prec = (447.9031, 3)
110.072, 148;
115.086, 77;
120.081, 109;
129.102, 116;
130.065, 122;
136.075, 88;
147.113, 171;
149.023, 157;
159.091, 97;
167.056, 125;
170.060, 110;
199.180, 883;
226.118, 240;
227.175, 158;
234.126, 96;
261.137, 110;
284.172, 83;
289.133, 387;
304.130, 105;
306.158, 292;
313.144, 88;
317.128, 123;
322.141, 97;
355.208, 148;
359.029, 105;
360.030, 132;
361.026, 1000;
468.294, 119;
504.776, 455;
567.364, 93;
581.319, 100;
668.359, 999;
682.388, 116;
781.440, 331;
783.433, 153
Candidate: WFPQTDVLAHK - confident
Modified residues: none; Elemental formula: C64H92N16O16; Monoisotopic mass: 1340.6877 Da; Mass error: -0.2 ppm; From protein: UDP-glucuronosyltransferase (NEZAVI_LOCUS904, A0A9P0GVK9); Protein positions: 215-225; Protein's organism: Nezara viridula; Neutral mass: 1340.687 Da; Order not fixed by the main ion series: W1-F2, P3-Q4
Assignments:
110.072, 148 <imm(H)>;
115.086, 77 <?>;
120.081, 109 <imm(F)>;
129.102, 116 <y1-H2O+>;
130.065, 122 <?>;
136.075, 88 <?>;
147.113, 171 <y1+>;
149.023, 157 <?>;
159.091, 97 <imm(W)>;
167.056, 125 <?>;
170.060, 110 <?>;
199.180, 883 <?>;
226.118, 240 <?>;
227.175, 158 <?>;
234.126, 96 <?>;
261.137, 110 <?>;
284.172, 83 <y2+>;
289.133, 387 <?>;
304.130, 105 <?>;
306.158, 292 <a2+>;
313.144, 88 <?>;
317.128, 123 <?>;
322.141, 97 <?>;
355.208, 148 <y3+>;
359.029, 105 <?>;
360.030, 132 <?>;
361.026, 1000 <?>;
468.294, 119 <y4+>;
504.776, 455 <y9++>;
567.364, 93 <y5+>;
581.319, 100 <?>;
668.359, 999 <?>;
682.388, 116 <y6+>;
781.440, 331 <?>;
783.433, 153 <y7+>

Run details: Sample: Nezara viridula. Sample details: material: salivary glands; sex and stage: mature female; extract: soluble protein extract, trypsin digest. The proteins had been digested by trypsin. The instrument in this experiment was Q Exactive Plus.